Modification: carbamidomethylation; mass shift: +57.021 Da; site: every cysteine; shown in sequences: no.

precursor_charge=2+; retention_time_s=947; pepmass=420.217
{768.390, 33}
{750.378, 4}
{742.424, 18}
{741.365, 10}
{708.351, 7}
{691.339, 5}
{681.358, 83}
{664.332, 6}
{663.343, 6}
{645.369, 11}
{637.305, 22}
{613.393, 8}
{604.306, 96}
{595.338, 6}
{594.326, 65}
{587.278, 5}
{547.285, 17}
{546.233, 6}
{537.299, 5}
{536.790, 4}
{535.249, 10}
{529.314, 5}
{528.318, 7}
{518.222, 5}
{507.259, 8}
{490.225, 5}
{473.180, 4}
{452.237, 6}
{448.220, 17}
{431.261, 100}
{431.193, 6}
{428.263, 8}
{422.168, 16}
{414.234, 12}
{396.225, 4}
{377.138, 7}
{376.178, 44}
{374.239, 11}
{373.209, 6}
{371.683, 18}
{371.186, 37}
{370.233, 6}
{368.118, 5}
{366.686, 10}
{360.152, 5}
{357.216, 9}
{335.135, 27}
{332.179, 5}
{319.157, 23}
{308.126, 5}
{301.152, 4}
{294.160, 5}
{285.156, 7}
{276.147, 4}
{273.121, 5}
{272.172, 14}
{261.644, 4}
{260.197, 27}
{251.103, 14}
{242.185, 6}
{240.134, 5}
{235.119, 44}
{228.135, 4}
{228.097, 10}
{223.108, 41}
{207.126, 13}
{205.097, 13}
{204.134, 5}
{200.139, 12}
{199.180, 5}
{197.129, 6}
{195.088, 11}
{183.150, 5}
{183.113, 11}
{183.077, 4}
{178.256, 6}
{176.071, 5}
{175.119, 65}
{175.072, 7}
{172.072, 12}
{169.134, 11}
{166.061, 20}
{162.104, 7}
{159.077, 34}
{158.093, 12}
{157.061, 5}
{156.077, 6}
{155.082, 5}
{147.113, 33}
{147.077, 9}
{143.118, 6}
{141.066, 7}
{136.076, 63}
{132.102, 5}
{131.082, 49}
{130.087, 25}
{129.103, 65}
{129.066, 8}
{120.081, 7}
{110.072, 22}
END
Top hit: ASSYGNLK
Assignment confidence: 99%
Modifications: none; Measured neutral mass: 838.419 Da; Order not shown by the fragments: none
Assigned peaks: y1 at 147.113, y2 at 260.197, y3 at 374.239, y4 at 431.261, y5 at 594.326, y6 at 681.358, y7 at 768.390, b2 at 159.077, y1-H2O at 129.103, y1-NH3 at 130.087, y2-H2O at 242.185, y3-NH3 at 357.216, y4-NH3 at 414.234, y6-H2O at 663.343, y6-NH3 at 664.332, y6-H2O^2+ at 332.179, y7-H2O at 750.378, b2-H2O at 141.066, b3-H2O at 228.097, a2 at 131.082, int GNL at 285.156, int SYG at 308.126, int YGN at 335.135, int SYGN at 422.168, int YGNL at 448.220, Y immonium at 136.076

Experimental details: The sample was sourced from Moorella thermoacetica ATCC 39073. Conditions of this sample: strain: ATCC 39073. For digestion, trypsin was used. Measured on Orbitrap Fusion Lumos (HCD).